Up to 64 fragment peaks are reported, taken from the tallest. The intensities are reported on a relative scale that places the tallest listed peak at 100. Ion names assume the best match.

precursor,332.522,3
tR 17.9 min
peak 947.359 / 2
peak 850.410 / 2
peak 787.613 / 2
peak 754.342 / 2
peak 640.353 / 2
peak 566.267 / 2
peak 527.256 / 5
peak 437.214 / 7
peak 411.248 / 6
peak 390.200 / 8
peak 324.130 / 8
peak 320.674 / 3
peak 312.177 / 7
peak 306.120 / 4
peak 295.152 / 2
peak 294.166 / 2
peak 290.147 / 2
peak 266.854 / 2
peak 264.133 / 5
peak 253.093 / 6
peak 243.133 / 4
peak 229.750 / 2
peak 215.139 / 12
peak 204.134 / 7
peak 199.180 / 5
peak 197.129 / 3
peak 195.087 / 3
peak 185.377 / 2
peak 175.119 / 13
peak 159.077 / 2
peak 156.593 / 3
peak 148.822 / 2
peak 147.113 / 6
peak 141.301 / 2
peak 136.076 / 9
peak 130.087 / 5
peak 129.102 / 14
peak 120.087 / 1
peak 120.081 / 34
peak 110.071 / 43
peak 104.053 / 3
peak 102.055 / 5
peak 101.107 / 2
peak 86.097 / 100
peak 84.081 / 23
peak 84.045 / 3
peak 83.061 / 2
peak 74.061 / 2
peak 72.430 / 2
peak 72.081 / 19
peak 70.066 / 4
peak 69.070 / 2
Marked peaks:
147.113  y1 +K
74.061  y1++
204.134  y2 +G
390.200  y4 +GE
527.256  y5 +H
264.133  y5++
320.674  y6++ +L
129.102  y1-H2O
130.087  y1-NH3
199.180  a2
195.087  internal-HG
215.139  internal-LE-CO
243.133  internal-LE
306.120  internal-HGE-H2O
324.130  internal-HGE
437.214  internal-ELHG
84.045  immonium E-H2O
84.081  immonium K-NH3
86.097  immonium L/I
101.107  immonium K
102.055  immonium E
110.071  immonium H
Candidates:
- LLELHGEGK: almost certain, 98%
Mods: none | Formula: C44H74N12O14 | Intensity explained: 66% | Bond coverage: 5 of 8 | From protein: Ribosomal protein S3a-like protein (Q0PWV9) | Position in protein: 51-59 | Protein's organism: Diaphorina citri | Precursor neutral mass: 994.544 Da | Residues whose order the peaks leave open: L1-E3, G6-E7

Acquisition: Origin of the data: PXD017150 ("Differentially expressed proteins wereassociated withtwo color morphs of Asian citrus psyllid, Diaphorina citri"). The specimen is from Diaphorina citri. The protease here was trypsin. Spectra were acquired on Q Exactive.